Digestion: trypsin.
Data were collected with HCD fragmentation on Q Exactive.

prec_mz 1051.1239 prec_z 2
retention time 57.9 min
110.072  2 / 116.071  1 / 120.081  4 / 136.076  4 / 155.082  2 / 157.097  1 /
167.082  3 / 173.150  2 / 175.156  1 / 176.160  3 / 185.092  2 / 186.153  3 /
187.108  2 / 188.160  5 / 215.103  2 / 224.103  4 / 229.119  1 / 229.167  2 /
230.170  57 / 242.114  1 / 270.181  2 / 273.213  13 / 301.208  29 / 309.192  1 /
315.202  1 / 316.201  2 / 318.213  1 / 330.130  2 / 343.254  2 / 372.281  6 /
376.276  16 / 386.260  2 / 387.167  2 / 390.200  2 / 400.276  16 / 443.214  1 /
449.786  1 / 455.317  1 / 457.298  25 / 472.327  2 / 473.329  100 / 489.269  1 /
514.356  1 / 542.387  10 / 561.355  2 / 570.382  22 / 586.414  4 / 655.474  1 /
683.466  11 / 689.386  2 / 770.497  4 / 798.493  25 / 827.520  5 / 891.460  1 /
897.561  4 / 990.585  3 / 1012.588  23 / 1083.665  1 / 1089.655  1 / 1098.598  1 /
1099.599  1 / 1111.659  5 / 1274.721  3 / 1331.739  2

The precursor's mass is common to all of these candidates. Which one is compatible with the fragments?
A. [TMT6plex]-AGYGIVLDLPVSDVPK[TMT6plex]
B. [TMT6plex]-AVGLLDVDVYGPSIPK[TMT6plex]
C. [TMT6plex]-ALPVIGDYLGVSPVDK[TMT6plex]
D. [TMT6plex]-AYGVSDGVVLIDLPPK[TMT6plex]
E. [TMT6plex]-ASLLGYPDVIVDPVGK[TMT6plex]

Final answer: B, [TMT6plex]-AVGLLDVDVYGPSIPK[TMT6plex]. Matched b and y ions stand at 4 for A, 18 for B, 2 for C, 6 for D and 2 for E.

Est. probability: 99%
Assignments: {"473.329": "y2", "230.170": "whole tag", "301.208": "b1", "457.298": "b3", "798.493": "b6", "1012.588": "b8", "570.382": "b4", "400.276": "b2", "376.276": "y1", "273.213": "a1", "683.466": "b5", "542.387": "a4", "372.281": "a2", "827.520": "y6", "1111.659": "b9", "897.561": "b7", "136.076": "imm. Y", "770.497": "y5", "224.103": "int. GPS-18", "586.414": "y3", "167.082": "int. PS-18", "990.585": "y7", "1274.721": "b10", "187.108": "int. DV-28", "215.103": "int. DV", "1331.739": "b11", "185.092": "int. PS", "330.130": "int. DVD", "270.181": "int. VGL", "155.082": "int. GP", "655.474": "a5", "229.119": "int. LD", "1089.655": "y8", "157.097": "int. VG", "242.114": "int. GPS", "455.317": "y2-18", "443.214": "int. LDVD", "1083.665": "a9"}